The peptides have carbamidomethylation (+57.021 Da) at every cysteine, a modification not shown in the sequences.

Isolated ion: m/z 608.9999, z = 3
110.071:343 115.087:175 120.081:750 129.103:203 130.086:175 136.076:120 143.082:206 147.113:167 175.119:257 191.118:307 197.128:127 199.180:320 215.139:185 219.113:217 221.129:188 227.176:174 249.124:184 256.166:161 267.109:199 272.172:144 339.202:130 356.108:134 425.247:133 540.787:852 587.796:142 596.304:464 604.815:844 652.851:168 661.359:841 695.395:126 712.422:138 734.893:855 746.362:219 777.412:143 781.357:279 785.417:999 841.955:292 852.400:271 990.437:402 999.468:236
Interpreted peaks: 110.071 -> Imm-H; 115.087 -> a2; 120.081 -> Imm-F; 143.082 -> b2; 175.119 -> y1; 197.128 -> int(LT-18); 215.139 -> int(LT); 221.129 -> int(TF-28); 249.124 -> int(TF); 256.166 -> b3; 272.172 -> y2; 339.202 -> b4-18; 425.247 -> y8^2; 540.787 -> y11^2; 596.304 -> y12-17^2; 604.815 -> y12^2; 652.851 -> y13-17^2; 661.359 -> y13^2; 695.395 -> y7-17; 712.422 -> y7; 734.893 -> y14^2; 777.412 -> b16^2; 785.417 -> y15^2; 841.955 -> y16^2
Sequences that fit:
* AALTFLQGSSHGGAVRPR - 99%
Formula: C79H129N27O23
Error: +1.3 ppm
Stretches of unproven order: G8-S10, G12-R16

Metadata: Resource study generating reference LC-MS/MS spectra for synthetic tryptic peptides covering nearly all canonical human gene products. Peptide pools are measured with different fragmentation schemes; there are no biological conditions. Sample conditions: run type: standard. The method of fragmentation was HCD. These are synthetic peptides, not a digest.